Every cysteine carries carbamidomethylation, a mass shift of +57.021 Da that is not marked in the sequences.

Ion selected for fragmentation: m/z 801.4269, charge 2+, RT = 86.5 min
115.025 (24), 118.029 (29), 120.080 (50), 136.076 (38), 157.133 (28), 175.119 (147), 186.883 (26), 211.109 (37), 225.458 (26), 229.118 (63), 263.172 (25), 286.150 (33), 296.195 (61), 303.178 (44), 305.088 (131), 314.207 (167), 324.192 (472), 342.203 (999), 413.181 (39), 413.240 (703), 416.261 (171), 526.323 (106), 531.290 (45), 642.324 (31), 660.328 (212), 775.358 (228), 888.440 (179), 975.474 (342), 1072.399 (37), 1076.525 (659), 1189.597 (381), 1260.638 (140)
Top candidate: (+27.99)-LSLAITSLDEDLQR, probability 0.85
Calculated monoisotopic mass: 1600.8308 Da
Intensity explained: 91%
Backbone bonds with an ion: 12 of 13
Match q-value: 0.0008
Species: Sordaria macrospora
Neutral mass: 1600.839 Da
Order taken from the database: L1-S2
Fragment assignments:
| m/z | ion |
|---|---|
| 342.203 | b3 |
| 413.240 | b4 |
| 1076.525 | y9 |
| 324.192 | b3-18 |
| 1189.597 | y10 |
| 975.474 | y8 |
| 775.358 | y6 |
| 660.328 | y5 |
| 888.440 | y7 |
| 416.261 | y3 |
| 314.207 | a3 |
| 175.119 | y1 |
| 1260.638 | y11 |
| 526.323 | b5 |
| 229.118 | b2 |
| 531.290 | y4 |
| 303.178 | y2 |
| 211.109 | b2-18 |
| 286.150 | y2-17 |
| 642.324 | y5-18 |

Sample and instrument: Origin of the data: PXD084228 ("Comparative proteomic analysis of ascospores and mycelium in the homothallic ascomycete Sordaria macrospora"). Taxonomy: Sordaria macrospora. The study compares the proteomes of wild-type Sordaria macrospora sexual spores (ascospores) and vegetative mycelium to understand spore stress resistance. Three biological replicates per stage were analysed by label-free quantitative LC-MS after gel fractionation of each sample. Sample details: genotype: wild type; medium: SWG medium. The digest was prepared with trypsin. The mass spectrometer used was Q Exactive HF, with HCD as the fragmentation method.